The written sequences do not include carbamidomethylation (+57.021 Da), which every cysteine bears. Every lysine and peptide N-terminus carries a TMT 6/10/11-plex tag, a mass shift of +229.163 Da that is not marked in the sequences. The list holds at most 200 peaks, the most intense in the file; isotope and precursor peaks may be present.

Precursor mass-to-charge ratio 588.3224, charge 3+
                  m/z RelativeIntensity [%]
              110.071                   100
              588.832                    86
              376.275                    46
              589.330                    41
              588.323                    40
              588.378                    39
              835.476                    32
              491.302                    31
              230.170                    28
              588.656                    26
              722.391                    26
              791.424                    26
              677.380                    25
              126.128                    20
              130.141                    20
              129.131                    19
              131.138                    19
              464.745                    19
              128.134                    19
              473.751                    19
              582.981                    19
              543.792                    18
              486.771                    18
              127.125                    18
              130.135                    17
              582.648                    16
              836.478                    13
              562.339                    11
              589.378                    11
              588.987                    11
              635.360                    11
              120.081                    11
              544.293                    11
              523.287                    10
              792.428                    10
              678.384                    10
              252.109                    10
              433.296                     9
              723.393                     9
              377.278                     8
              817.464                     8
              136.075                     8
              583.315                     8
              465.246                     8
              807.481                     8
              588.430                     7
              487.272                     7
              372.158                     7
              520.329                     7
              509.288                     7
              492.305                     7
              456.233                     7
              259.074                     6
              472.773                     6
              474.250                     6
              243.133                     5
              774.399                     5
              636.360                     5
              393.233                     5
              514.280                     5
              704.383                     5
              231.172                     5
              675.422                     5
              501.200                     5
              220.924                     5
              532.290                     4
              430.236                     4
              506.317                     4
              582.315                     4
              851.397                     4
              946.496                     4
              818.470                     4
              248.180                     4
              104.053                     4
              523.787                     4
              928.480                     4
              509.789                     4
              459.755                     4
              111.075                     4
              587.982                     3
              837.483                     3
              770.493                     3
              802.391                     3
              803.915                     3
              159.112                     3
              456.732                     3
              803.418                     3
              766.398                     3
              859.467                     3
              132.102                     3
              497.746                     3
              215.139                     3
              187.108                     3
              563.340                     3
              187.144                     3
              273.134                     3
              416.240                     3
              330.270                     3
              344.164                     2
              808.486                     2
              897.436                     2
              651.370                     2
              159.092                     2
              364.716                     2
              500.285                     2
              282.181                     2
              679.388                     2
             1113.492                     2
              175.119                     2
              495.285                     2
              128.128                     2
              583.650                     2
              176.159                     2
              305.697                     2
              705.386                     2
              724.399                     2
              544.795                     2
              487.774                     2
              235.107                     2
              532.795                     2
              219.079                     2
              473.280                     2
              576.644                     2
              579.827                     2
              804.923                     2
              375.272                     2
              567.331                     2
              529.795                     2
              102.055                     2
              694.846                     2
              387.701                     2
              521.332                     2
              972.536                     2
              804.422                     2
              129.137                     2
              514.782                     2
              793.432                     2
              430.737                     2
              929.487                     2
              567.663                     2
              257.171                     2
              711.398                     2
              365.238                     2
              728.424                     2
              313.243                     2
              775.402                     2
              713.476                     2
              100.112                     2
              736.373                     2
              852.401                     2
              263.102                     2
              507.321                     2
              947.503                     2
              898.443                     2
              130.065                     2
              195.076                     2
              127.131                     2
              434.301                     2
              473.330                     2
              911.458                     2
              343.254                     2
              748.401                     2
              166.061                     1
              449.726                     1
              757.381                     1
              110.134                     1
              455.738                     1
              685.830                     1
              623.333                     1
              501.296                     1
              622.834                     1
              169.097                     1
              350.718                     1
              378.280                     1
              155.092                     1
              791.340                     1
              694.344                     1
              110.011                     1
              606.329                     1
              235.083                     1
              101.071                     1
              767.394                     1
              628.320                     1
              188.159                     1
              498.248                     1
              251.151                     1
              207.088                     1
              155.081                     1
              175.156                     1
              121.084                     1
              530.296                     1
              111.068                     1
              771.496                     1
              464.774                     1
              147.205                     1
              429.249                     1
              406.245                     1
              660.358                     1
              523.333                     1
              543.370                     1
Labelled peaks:
m/z 376.275: y1 +K
m/z 491.302: y2 +D
m/z 677.380: y3 +W
m/z 791.424: y4 +N
m/z 928.480: y5 +H
m/z 464.745: y5^2
m/z 393.233: b1 +Y
m/z 506.317: b2 +I
m/z 635.360: b3 +E
m/z 722.391: b4 +S
m/z 835.476: b5 +L
m/z 972.536: b6 +H
m/z 486.771: b6^2
m/z 543.792: b7^2 +N
m/z 694.344: b9^2 +WD
m/z 660.358: y3-17
m/z 774.399: y4-17
m/z 387.701: y4-17^2
m/z 911.458: y5-17
m/z 455.738: y5-18^2
m/z 456.233: y5-17^2
m/z 704.383: b4-18
m/z 817.464: b5-18
m/z 628.320: b8-17^2
m/z 685.830: b9-17^2
m/z 365.238: a1
m/z 807.481: a5
m/z 582.315: parent-18^3
m/z 582.648: parent-17^3
m/z 588.323: parent^3
m/z 215.139: int(IE-28)
m/z 243.133: int(IE)
m/z 251.151: int(LH)
m/z 252.109: int(HN)
m/z 102.055: imm. E
m/z 110.071: imm. H
m/z 136.075: imm. Y
m/z 159.092: imm. W
m/z 230.170: whole tag
m/z 126.128: reporter
m/z 127.125: reporter
m/z 127.131: reporter
m/z 128.128: reporter
m/z 128.134: reporter
m/z 129.131: reporter
m/z 129.137: reporter
m/z 130.135: reporter
m/z 130.141: reporter
m/z 131.138: reporter
m/z 111.075: imm. H M+1
m/z 231.172: whole tag M+1
m/z 377.278: y1 M+1
m/z 378.280: y1 M+2
m/z 456.732: y5-17^2 M+1
m/z 465.246: y5^2 M+1
m/z 487.272: b6^2 M+1
m/z 487.774: b6^2 M+2
m/z 492.305: y2 M+1
m/z 507.321: b2 M+1
m/z 544.293: b7^2 M+1
m/z 544.795: b7^2 M+2
m/z 582.981: parent-17^3 M+1
m/z 583.315: parent-17^3 M+2
m/z 583.650: parent-17^3 M+3
m/z 588.656: parent^3 M+1
m/z 588.987: parent^3 M+2
m/z 636.360: b3 M+1
m/z 678.384: y3 M+1
m/z 679.388: y3 M+2
m/z 694.846: b9^2 M+1
m/z 705.386: b4-18 M+1
m/z 723.393: b4 M+1
m/z 724.399: b4 M+2
m/z 775.402: y4-17 M+1
m/z 792.428: y4 M+1
m/z 793.432: y4 M+2
m/z 808.486: a5 M+1
m/z 818.470: b5-18 M+1
m/z 836.478: b5 M+1
m/z 837.483: b5 M+2
m/z 929.487: y5 M+1
Putative peptide: YIESLHNWDK
Match confidence: 99%
Elemental formula: C76[13C]8H125N17[15N]2O22
Cleavages seen: 9 of 9
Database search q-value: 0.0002
From protein: Fructose-1,6-bisphosphatase (glpX, A0A6P1ZMW9)
Position in protein: 308-317
Neutral mass: 1761.945 Da
Order not fixed by the main ion series: none

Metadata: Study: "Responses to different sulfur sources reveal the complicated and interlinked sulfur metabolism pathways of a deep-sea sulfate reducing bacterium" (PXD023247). Sample: Oceanidesulfovibrio marinus. Sample conditions: run type: fraction series; strain: CS1; material: cells. Enzymatic digestion was performed using trypsin. Spectra were acquired by HCD fragmentation; the instrument was Q Exactive Plus.